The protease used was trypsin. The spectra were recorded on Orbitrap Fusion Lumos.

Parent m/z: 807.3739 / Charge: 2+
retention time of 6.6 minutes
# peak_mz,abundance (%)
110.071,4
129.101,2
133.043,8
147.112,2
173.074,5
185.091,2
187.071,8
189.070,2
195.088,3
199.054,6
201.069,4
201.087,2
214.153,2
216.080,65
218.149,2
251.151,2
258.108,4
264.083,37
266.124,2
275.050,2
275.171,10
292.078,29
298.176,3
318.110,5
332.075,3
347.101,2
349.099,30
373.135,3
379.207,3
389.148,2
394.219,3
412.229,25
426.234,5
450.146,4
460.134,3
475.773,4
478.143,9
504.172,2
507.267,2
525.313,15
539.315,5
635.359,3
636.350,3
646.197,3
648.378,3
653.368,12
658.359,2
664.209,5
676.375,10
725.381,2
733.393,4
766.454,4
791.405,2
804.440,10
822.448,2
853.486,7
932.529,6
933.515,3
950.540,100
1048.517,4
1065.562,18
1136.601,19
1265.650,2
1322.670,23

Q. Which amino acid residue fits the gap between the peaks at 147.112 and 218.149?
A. Spacing 71.037 -> alanine (A), residue mass 71.037.

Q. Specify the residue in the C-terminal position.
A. Residue: lysine (K).

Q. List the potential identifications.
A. C(+57.02)MGEADPSIQLHGAK
Confidence in the match: almost certain
Could also be: none

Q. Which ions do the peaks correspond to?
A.
y_9: 950.54
a_2: 264.08
b_3: 349.10
b_2: 292.08
y_4: 412.23
y_13: 1322.67
y_11: 1136.60
y_10: 1065.56
y_5: 525.31
y_6: 653.37
y_3: 275.17
internal PSIQLH: 676.38
b_4: 478.14
a_1: 133.04
internal GE: 187.07
y_8: 853.49
y_9-H2O: 932.53
internal MGE: 318.11
b_6: 664.21
internal PSIQ: 426.23
internal PSIQL: 539.32
y_9^2: 475.77
y_7: 766.45
a_4: 450.15
imm H: 110.07
internal GEA: 258.11
y_6-NH3: 636.35
internal GEAD: 373.14
y_9-NH3: 933.52
y_4-H2O: 394.22
b_6-H2O: 646.20
internal HG: 195.09
internal QLH: 379.21
b_4-H2O: 460.13
internal PSI: 298.18
y_1: 147.11
internal MGEA: 389.15
y_12: 1265.65
y_2: 218.15
y_1-H2O: 129.10
internal HGA: 266.12
internal MG: 189.07
internal PS: 185.09
internal LH: 251.15
internal EA: 201.09

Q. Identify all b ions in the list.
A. b2, b3, b4 and b6.

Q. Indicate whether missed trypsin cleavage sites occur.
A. It has none.

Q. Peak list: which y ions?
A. y1, y2, y3, y4, y5, y6, y7, y8, y9, y10, y11, y12 and y13.

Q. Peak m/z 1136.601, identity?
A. The annotation at m/z 1136.601 is y_11, which stands for the last 11 residues (ADPSIQLHGAK), charge 1+.